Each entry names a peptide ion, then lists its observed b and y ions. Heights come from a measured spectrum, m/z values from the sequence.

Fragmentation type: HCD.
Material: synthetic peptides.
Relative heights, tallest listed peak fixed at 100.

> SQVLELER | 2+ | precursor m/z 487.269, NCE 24
(175.119, 8) = y1;(216.098, 13) = b2;(304.162, 8) = y2;(315.166, 4) = b3;(330.190, 3) = y5^2+;
(379.724, 8) = y6^2+;(417.246, 20) = y3;(546.288, 63) = y4;(659.372, 95) = y5;(758.441, 100) = y6

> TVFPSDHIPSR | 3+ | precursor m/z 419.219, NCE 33
(175.119, 43) = y1;(201.123, 30) = b2;(262.151, 5) = y2;(305.177, 9) = y5^2+;(359.204, 100) = y3;
(362.690, 11) = y6^2+;(406.206, 20) = y7^2+;(454.733, 91) = y8^2+;(472.288, 33) = y4;(528.267, 19) = y9^2+;
(609.347, 45) = y5;(724.374, 19) = y6;(811.406, 47) = y7;(908.458, 14) = y8

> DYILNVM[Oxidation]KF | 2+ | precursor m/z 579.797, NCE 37
(166.086, 11) = y1;(279.098, 100) = b2;(294.181, 37) = y2;(384.210, 1) = y6^2+;(392.182, 17) = b3;
(441.217, 36) = y3;(505.266, 2) = b4;(540.285, 14) = y4;(619.309, 1) = b5;(654.328, 22) = y5;
(718.377, 2) = b6;(767.412, 20) = y6;(880.496, 7) = y7

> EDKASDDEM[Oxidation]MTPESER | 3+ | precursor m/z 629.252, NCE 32
(175.119, 8) = y1;(187.090, 1) = b3^2+;(245.077, 4) = b2;(304.162, 1) = y2;(309.148, 21) = y5^2+;
(359.672, 4) = y6^2+;(391.194, 8) = y3;(444.209, 4) = b4;(445.672, 1) = b8^2+;(519.190, 4) = b9^2+;
(520.236, 6) = y4;(531.241, 2) = b5;(617.289, 100) = y5;(635.234, 2) = b11^2+;(646.268, 4) = b6;
(718.337, 18) = y6;(748.282, 1) = b13^2+;(761.295, 5) = b7;(849.377, 20) = y7;(890.337, 7) = b8;
(1037.373, 8) = b9

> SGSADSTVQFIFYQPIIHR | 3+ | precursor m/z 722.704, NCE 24
(145.061, 30) = b2;(175.119, 11) = y1;(232.093, 45) = b3;(303.130, 15) = b4;(312.178, 16) = y2;
(318.203, 23) = y5^2+;(382.232, 3) = y6^2+;(418.157, 27) = b5;(425.262, 11) = y3;(463.764, 9) = y7^2+;
(505.189, 6) = b6;(537.298, 16) = y8^2+;(538.346, 3) = y4;(593.840, 9) = y9^2+;(606.237, 4) = b7;
(635.399, 100) = y5;(667.374, 14) = y10^2+;(731.404, 28) = y11^2+;(763.457, 27) = y6;(780.938, 31) = y12^2+;
(831.462, 32) = y13^2+;(874.978, 58) = y14^2+;(926.521, 27) = y7;(932.491, 93) = y15^2+;(968.010, 40) = y16^2+;
(980.432, 10) = b10;(1011.526, 20) = y17^2+;(1040.036, 4) = y18^2+;(1073.589, 31) = y8;(1093.516, 8) = b11;
(1186.673, 11) = y9;(1240.584, 6) = b12;(1333.742, 7) = y10;(1403.648, 2) = b13;(1461.800, 4) = y11

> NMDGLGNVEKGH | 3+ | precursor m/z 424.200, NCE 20
(156.077, 3) = y1;(213.098, 2) = y2;(235.622, 1) = y4^2+;(246.091, 12) = b2;(285.156, 1) = y5^2+;
(341.193, 3) = y3;(342.177, 1) = y6^2+;(361.118, 2) = b3;(370.688, 19) = y7^2+;(418.139, 1) = b4;
(427.230, 5) = y8^2+;(455.741, 38) = y9^2+;(470.236, 6) = y4;(513.254, 100) = y10^2+;(531.223, 1) = b5;
(558.261, 1) = b11^2+;(569.304, 3) = y5;(578.774, 14) = y11^2+;(588.245, 1) = b6;(683.347, 2) = y6;
(702.288, 1) = b7;(740.369, 7) = y7

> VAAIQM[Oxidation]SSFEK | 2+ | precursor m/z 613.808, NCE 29
(147.113, 34) = y1;(171.113, 100) = b2;(242.150, 87) = b3;(276.155, 6) = y2;(355.234, 12) = b4;
(423.224, 6) = y3;(436.695, 21) = y7^2+;(493.237, 23) = y8^2+;(510.256, 15) = y4;(528.755, 34) = y9^2+;
(564.274, 20) = y10^2+;(597.288, 22) = y5;(744.323, 36) = y6;(872.382, 77) = y7;(985.466, 28) = y8;
(1056.503, 44) = y9;(1127.540, 12) = y10

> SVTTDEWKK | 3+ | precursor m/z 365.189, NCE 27
(147.113, 36) = y1;(187.108, 37) = b2;(231.147, 4) = y3^2+;(275.208, 37) = y2;(288.155, 2) = b3;
(295.668, 1) = y4^2+;(353.182, 10) = y5^2+;(403.706, 34) = y6^2+;(454.230, 69) = y7^2+;(461.287, 24) = y3;
(503.764, 2) = y8^2+;(590.330, 23) = y4;(705.357, 100) = y5;(806.404, 39) = y6;(907.452, 4) = y7

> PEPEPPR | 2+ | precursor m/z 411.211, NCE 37
(175.119, 24) = y1;(227.103, 27) = b2;(272.172, 7) = y2;(298.164, 4) = y5^2+;(324.155, 2) = b3;
(369.224, 100) = y3;(498.267, 7) = y4;(595.320, 53) = y5;(724.362, 4) = y6

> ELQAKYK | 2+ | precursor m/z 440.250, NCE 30
(147.113, 100) = y1;(243.134, 14) = b2;(310.176, 60) = y2;(319.187, 9) = y5^2+;(375.729, 9) = y6^2+;
(438.271, 30) = y3;(509.308, 70) = y4;(637.367, 61) = y5;(733.388, 15) = b6

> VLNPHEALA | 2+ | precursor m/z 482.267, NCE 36
(203.139, 23) = y2;(213.160, 86) = b2;(327.203, 15) = b3;(345.682, 4) = b6^2+;(403.219, 4) = y4;
(540.278, 100) = y5;(561.314, 8) = b5;(637.330, 61) = y6;(690.357, 25) = b6;(751.373, 9) = y7;
(761.394, 34) = b7;(864.457, 11) = y8

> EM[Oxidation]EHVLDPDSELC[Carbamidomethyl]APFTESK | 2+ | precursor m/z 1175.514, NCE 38
(147.113, 8) = y1;(234.145, 26) = y2;(277.085, 7) = b2;(363.187, 10) = y3;(406.128, 3) = b3;
(464.235, 31) = y4;(543.187, 43) = b4;(611.304, 8) = y5;(642.255, 31) = b5;(708.356, 100) = y6;
(755.339, 12) = b6;(779.393, 25) = y7;(870.366, 25) = b7;(939.424, 14) = y8;(1052.508, 4) = y9;
(1268.583, 3) = y11;(1298.521, 3) = b11;(1480.662, 11) = y13

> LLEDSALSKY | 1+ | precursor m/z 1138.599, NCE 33
(227.175, 34) = b2;(310.176, 37) = y2;(356.218, 17) = b3;(397.208, 43) = y3;(471.245, 27) = b4;
(510.292, 45) = y4;(558.277, 27) = b5;(581.329, 23) = y5;(629.314, 100) = b6;(668.361, 37) = y6;
(742.398, 30) = b7;(783.388, 20) = y7;(829.430, 15) = b8;(912.431, 14) = y8;(957.525, 13) = b9;
(1025.515, 5) = y9